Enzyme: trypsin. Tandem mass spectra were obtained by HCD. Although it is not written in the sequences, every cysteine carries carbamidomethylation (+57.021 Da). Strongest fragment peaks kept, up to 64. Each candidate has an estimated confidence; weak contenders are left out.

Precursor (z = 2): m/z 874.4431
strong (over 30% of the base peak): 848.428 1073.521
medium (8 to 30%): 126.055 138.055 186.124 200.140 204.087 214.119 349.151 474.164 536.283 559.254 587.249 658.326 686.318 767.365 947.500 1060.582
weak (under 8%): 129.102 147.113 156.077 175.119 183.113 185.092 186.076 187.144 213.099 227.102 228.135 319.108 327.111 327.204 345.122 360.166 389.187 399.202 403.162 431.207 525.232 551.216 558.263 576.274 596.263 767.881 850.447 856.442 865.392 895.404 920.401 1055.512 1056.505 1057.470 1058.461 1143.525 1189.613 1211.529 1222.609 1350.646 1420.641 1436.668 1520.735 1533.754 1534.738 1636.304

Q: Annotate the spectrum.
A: y1 175.12, a2 187.14, int(PSC-H2O) 327.11, int(PSC) 345.12, int(CEL) 403.16, int(PSCE) 474.16, y4 536.28, b5 559.25, int(PSCEL) 587.25, int(PSCELV) 686.32, y13²⁺ 767.37, y7 848.43, y8 947.50, y9 1060.58, y10 1189.61, y12 1436.67, y13 1533.75

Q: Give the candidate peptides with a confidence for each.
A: LTPSCELVPSQPTYR
Assignment confidence: 0.99

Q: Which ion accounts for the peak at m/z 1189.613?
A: The identity of the m/z 1189.613 peak is y10: the last 10 residues (ELVPSQPTYR), charge 1+.